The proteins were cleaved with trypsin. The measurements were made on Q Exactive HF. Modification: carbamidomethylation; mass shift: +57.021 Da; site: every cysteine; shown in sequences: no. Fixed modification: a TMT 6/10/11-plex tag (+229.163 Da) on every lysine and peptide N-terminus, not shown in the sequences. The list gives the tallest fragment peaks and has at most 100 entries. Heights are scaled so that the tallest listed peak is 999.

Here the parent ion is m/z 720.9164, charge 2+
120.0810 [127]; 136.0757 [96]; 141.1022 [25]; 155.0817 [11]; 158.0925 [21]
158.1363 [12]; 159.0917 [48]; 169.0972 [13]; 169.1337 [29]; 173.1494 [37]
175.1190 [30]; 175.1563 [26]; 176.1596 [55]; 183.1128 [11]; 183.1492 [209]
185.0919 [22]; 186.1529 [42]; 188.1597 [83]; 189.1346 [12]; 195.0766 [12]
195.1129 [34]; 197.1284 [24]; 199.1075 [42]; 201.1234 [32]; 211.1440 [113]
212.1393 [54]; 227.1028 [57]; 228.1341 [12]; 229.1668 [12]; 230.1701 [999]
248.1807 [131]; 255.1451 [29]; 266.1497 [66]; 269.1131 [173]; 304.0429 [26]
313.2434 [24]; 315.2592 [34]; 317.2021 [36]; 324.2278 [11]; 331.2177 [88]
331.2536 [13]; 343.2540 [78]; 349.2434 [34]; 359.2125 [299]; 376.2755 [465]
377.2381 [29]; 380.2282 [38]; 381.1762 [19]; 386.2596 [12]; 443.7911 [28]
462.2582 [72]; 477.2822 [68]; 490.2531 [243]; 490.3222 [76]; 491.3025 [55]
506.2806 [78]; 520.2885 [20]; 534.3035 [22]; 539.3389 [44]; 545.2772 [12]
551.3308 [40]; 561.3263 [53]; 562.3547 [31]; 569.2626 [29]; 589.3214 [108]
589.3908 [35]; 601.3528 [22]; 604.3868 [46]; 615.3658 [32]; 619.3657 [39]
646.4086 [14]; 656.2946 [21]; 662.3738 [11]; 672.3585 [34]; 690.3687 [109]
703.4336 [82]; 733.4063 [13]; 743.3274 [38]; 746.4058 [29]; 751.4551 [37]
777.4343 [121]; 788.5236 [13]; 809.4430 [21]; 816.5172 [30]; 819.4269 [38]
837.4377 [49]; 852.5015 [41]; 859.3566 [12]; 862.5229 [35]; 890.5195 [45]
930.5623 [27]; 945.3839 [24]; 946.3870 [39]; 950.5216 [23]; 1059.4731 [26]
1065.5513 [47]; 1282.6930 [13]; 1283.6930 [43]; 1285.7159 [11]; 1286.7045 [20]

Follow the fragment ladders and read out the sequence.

With a charge of 2+, the precursor at m/z 720.9164 amounts to 1439.818 Da as a neutral molecule.

In the y series, reading runs from the C-terminus and begins at water plus a proton (19.018):
y1 376.2755: +357.2577 = K(+229.16)
y2 491.3025: +115.0270 = D
y3 604.3868: +113.0843 = L/I
y4 751.4551: +147.0683 = F
y5 852.5015: +101.0464 = T
The whole peptide (MH+) lies 588.32 above the last y ion, matching unidentified residues

b series from the N-terminal end, starting value H+ (1.007):
b1 359.2125: +358.2052 = E with the terminal +229.16
b2 490.2531: +131.0406 = M
b3 589.3214: +99.0683 = V
b4 690.3687: +101.0473 = T
b5 837.4377: +147.0690 = F
b6 950.5216: +113.0839 = L/I
b7 1065.5513: +115.0297 = D
From the last b ion up to MH+ less water: 357.26 = K(+229.16)

Result: EMVTFLDK, 1439.810 Da (calculated). Caveat: nothing in these steps tells L from I.

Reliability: 0.90
Interpreted peaks: imm(F) 120.0810, cleaved tag 230.1701, a1 331.2177, b1 359.2125, y1 376.2755, a2 462.2582, b2 490.2531, y2 491.3025, a3 561.3263, b3 589.3214, y3 604.3868, a4 662.3738, b4-H2O 672.3585, b4 690.3687, y4 751.4551, a5 809.4430, b5-H2O 819.4269, b5 837.4377, y5 852.5015, b6 950.5216, b7 1065.5513